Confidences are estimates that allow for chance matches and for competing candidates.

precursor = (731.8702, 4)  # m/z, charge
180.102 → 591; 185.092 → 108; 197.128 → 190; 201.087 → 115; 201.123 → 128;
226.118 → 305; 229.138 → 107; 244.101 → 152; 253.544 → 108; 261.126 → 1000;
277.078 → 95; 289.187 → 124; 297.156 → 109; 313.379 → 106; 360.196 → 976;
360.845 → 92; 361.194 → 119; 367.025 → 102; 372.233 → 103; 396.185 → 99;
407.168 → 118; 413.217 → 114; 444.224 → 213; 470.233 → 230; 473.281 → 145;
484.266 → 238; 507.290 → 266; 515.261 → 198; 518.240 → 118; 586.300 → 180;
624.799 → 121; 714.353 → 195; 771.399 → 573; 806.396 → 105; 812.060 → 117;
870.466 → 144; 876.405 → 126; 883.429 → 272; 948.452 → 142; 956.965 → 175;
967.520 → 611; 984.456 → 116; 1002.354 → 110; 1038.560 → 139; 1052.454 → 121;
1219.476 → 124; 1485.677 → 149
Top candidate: LM(ox)VLPAGTNVFPGHDYGTAPVSTIGHEK (prob. 90%)
PTMs: oxidation on M2
Formula: C131H202N34O40S
Precursor error: -0.7 ppm
Backbone bonds with an ion: 12 of 27
From protein: Hydroxyacylglutathione hydrolase, putative (CT2045, Q8KAV6)
Position in protein: 157-184
Fragment assignments: {"b2-CH4SO": 197.128, "PAG internal": 226.118, "b2": 261.126, "b3": 360.196, "y3-NH3": 396.185, "PGHD internal": 407.168, "y3": 413.217, "y4": 470.233, "b4": 473.281, "y9^2": 484.266, "y7": 771.399, "y15^2": 806.396, "y8": 870.466, "y17^2": 883.429, "y18-NH3^2": 948.452, "y18^2": 956.965, "y9": 967.520, "y10": 1038.560}

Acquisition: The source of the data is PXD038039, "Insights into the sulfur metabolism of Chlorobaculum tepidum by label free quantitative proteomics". organism=Chlorobaculum tepidum TLS. Conditions of this sample: material: whole cell lysate; time: 40 hours post incubation. enzyme=trypsin. Dissociation method: HCD.